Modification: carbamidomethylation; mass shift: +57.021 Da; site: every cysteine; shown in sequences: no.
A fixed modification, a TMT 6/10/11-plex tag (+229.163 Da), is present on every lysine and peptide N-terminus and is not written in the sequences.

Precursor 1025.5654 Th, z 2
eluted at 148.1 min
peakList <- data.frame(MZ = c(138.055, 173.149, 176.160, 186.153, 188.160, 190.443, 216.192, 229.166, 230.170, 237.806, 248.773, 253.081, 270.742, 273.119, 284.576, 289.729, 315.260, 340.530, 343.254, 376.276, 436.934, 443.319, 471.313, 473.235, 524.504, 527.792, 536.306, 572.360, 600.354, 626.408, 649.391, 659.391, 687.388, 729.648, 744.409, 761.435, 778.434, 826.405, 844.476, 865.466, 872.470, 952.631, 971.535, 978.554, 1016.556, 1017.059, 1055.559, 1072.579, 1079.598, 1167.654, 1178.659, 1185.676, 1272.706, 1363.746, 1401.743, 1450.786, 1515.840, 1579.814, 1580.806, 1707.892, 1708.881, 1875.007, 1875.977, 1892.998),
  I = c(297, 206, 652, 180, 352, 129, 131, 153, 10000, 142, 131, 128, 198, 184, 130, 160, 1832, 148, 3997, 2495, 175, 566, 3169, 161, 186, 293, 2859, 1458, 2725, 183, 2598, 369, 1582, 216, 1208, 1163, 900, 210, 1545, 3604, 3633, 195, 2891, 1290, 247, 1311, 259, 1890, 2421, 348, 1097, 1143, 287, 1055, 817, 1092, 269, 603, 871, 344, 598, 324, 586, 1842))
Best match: LQESGQVTISELCK (prob. 99%)
Monoisotopic mass: 2049.1182 Da
Bond coverage: 13 of 13
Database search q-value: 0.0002
Protein: E3 UFM1-protein ligase 1 (UFL1, O94874)
Protein positions: 131-144
Species: Homo sapiens
Residues the ladder does not order: none
Annotated peaks:
* 376.28 = y1
* 536.31 = y2
* 649.39 = y3
* 778.43 = y4
* 865.47 = y5
* 978.55 = y6
* 1079.60 = y7
* 1178.66 = y8
* 1363.75 = y10
* 1450.79 = y11
* 1579.81 = y12
* 1707.89 = y13
* 343.25 = b1
* 471.31 = b2
* 600.35 = b3
* 687.39 = b4
* 744.41 = b5
* 872.47 = b6
* 971.54 = b7
* 1072.58 = b8
* 1185.68 = b9
* 1272.71 = b10
* 1401.74 = b11
* 1055.56 = b8-NH3
* 1167.65 = b9-H2O
* 315.26 = a1
* 443.32 = a2
* 572.36 = a3
* 659.39 = a4
* 844.48 = a6
* 1016.56 = parent-H2O++
* 1017.06 = parent-NH3++
* 273.12 = SGQ internal
* 230.17 = whole tag
* 1580.81 = y12 iso1
* 1708.88 = y13 iso1

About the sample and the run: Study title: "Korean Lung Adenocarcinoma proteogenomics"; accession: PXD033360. The origin of the sample is Homo sapiens. Sample details: material: lung tissue; clinical group: never-smoker lung adenocarcinoma without EGFR or ALK alteration; extract: tryptic peptides, high-pH reversed-phase fraction, global proteome; fraction: 16. Proteolysis: trypsin. Setup: Q Exactive, HCD.